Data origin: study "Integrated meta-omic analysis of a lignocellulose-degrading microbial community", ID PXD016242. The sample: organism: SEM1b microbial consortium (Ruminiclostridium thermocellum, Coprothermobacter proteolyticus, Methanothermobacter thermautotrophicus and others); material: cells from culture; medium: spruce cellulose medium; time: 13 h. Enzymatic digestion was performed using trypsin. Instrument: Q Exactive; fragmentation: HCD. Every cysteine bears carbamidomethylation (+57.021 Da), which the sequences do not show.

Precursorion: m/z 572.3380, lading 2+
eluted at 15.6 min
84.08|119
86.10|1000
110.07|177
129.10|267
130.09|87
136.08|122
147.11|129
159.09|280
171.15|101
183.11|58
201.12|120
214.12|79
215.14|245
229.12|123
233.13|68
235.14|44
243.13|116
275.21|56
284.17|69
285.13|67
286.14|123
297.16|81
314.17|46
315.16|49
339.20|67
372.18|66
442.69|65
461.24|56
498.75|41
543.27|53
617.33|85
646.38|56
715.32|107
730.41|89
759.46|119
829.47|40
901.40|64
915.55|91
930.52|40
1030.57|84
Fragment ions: {"147.11": "y1 +K", "275.21": "y2 +K", "646.38": "y5 +EEI", "759.46": "y6 +I", "915.55": "y8 +GV", "1030.57": "y9 +D", "229.12": "b2 +ID", "286.14": "b3 +G", "129.10": "y1-H2O", "130.09": "y1-NH3", "201.12": "a2", "215.14": "int(IE-CO)", "243.13": "int(IE)", "372.18": "int(IEE)", "84.08": "K-NH3 immonium", "86.10": "L/I immonium"}
Leading candidate: IDGVIEEIKK
Match confidence: strong
Could also be: none
Formula: C51H90N12O17
Calculated monoisotopic mass: 1142.6547 Da
Precursor error: +5.9 ppm
Intensity explained: 59%
Backbone bonds with an ion: 7 of 9
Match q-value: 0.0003
Organism: Acetivibrio thermocellus
Order not fixed by the main ion series: E6-I8